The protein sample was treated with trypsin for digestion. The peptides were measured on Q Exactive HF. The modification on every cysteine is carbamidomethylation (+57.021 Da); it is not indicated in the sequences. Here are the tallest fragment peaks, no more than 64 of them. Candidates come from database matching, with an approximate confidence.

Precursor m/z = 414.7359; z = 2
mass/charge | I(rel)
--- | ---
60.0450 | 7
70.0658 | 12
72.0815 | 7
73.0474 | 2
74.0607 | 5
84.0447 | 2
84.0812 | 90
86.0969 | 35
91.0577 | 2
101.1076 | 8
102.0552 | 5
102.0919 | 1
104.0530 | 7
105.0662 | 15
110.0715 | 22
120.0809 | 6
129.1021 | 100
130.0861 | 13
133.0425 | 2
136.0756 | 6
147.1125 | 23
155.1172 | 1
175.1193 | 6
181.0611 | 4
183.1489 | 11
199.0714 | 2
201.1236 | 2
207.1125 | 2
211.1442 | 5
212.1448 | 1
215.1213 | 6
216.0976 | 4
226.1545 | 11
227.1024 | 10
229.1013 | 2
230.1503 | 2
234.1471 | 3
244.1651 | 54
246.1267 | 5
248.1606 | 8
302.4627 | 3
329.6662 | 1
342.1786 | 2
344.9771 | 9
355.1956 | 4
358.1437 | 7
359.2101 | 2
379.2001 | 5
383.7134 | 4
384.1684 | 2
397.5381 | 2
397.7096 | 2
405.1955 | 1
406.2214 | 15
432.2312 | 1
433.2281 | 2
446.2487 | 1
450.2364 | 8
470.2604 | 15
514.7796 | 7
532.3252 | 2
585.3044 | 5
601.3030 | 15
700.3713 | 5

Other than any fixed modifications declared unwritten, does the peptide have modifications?
Nope.

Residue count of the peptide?
7 residues in total.

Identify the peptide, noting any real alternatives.
KVMPEPK
Assignment confidence: 99%

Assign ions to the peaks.
147.1125,y1 +K
244.1651,y2 +P
470.2604,y4 +PE
601.3030,y5 +M
700.3713,y6 +V
359.2101,b3 +KVM
585.3044,b5 +PE
129.1021,y1-H2O
130.0861,y1-NH3
226.1545,y2-H2O
355.1956,y3-H2O
211.1442,b2-NH3
101.1076,a1
406.2214,precursor-NH3²⁺
358.1437,int. MPE
70.0658,imm(P)
72.0815,imm(V)
84.0447,imm(E-H2O)
84.0812,imm(K-NH3)
102.0552,imm(E)
104.0530,imm(M)

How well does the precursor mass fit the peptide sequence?
The expected m/z is 414.7360, making the error -0.3 ppm.

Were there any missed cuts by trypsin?
1 altogether: after K1.

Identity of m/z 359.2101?
m/z 359.2101 represents b3, namely the first 3 residues (KVM), charge 1+.